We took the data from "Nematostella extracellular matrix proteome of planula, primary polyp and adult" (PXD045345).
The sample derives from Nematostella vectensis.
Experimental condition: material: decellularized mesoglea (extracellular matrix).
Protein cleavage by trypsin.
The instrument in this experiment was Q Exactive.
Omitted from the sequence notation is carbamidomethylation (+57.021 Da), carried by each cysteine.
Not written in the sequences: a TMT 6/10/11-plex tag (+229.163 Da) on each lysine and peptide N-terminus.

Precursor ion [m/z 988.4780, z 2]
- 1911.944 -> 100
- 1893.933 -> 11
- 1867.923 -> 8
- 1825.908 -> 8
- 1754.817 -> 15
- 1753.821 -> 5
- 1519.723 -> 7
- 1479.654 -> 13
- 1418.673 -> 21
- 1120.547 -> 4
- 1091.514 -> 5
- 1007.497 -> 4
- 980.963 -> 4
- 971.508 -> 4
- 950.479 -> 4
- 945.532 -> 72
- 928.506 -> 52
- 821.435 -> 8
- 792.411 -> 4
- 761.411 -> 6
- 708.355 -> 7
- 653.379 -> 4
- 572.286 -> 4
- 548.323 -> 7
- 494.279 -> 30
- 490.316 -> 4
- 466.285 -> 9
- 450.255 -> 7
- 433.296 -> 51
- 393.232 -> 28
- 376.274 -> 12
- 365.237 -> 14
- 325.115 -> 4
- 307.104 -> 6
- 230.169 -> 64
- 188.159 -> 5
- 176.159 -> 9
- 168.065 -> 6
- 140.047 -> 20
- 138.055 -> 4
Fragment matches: 376.274 -> y1+ +K, 433.296 -> y2+ +G, 548.323 -> y3+ +D, 708.355 -> y4+ +C, 821.435 -> y5+ +L, 950.479 -> y6+ +E, 393.232 -> b1+ +Y, 494.279 -> b2+ +T, 792.411 -> b5+ +PSN, 1120.547 -> y8-CH4SO+, 1418.673 -> y11-CH4SO+, 1519.723 -> y12-CH4SO+, 1091.514 -> b8-CH4SO+, 1479.654 -> b11-CH4SO+, 365.237 -> a1+, 466.285 -> a2+, 230.169 -> tag ion
Proposed sequence: YTPSNSM[+15.9949]ELCDGK
Match probability: 99%
Calculated mass: 1974.9433 Da | Share of listed intensity explained: 44% | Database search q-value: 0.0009 | Source protein: Laminin G domain-containing protein (NEMVEDRAFT_v1g110991, A7SAH0) | Location: 19-31 | Precursor neutral mass: 1974.941 Da | Residues whose order the peaks leave open: P3-N5, S6-M7